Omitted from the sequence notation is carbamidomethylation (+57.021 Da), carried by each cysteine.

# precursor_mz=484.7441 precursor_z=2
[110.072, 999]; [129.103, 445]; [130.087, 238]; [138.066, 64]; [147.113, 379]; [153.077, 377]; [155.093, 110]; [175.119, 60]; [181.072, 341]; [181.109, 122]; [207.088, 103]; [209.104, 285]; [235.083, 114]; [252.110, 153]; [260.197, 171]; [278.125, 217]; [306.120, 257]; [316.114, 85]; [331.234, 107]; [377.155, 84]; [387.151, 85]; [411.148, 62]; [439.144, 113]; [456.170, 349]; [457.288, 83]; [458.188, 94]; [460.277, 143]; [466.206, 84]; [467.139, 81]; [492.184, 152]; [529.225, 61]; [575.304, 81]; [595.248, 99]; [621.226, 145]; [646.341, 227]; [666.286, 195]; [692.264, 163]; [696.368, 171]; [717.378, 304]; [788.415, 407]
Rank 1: [+43.0058]-HAAADEALK
Match probability: 99%
Modifications: carbamylation on the N-terminus | Bond coverage: 8 of 8 | Measured neutral mass: 967.474 Da
Fragment assignments:
110.072: immonium H
129.103: y1-H2O
130.087: y1-NH3
147.113: y1
153.077: a1
181.072: b1
252.110: b2
260.197: y2
316.114: ADE internal
331.234: y3
387.151: AADE internal
460.277: y4
575.304: y5
646.341: y6
717.378: y7
788.415: y8

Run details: Origin (species): Homo sapiens. Conditions of this sample: strain: HEK293T; material: cells; method: Q Exactive, data-dependent MS/MS. Proteins were subjected to digestion with trypsin. Fragmentation technique: HCD.